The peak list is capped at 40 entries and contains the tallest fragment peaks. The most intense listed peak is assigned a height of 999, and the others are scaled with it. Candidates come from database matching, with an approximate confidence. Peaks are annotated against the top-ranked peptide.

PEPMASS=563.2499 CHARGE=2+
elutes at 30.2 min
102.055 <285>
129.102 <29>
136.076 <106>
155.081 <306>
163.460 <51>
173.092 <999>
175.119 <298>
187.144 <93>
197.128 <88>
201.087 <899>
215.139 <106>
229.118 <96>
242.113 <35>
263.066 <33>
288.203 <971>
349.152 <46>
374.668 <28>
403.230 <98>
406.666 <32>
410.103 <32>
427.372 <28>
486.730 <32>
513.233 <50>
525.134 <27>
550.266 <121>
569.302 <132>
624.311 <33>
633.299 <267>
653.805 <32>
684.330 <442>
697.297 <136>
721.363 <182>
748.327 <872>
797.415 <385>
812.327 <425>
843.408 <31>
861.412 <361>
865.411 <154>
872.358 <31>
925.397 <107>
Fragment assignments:
173.092: a2
288.203: y2
201.087: b2
748.327: y6-CH4SO
812.327: y6
861.412: y7-CH4SO
175.119: y1
102.055: immonium E
633.299: y5-CH4SO
697.297: y5
550.266: y4
403.230: y3
229.118: int ID
349.152: y5++
406.666: y6++
410.103: int DM(ox)M(ox)
374.668: y6-CH4SO++
525.134: int DM(ox)M(ox)D
Putative peptide: AEIDM(ox)M(ox)DIR (prob. 99%)
Modified residues: oxidation on M5 and oxidation on M6; Formula: C44H76N12O18S2; Monoisotopic mass: 1124.4842 Da; Intensity explained: 71%; Bond coverage: 7 of 8; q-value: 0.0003; Stretches of unproven order: A1-E2

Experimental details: Organism: Sus scrofa domesticus. The sample: strain: primary endometrial cells; material: extracellular vesicles from cell culture medium; medium: DMEM without fetal bovine serum. Peptides were generated by digestion with trypsin. For these measurements the instrument was Q Exactive.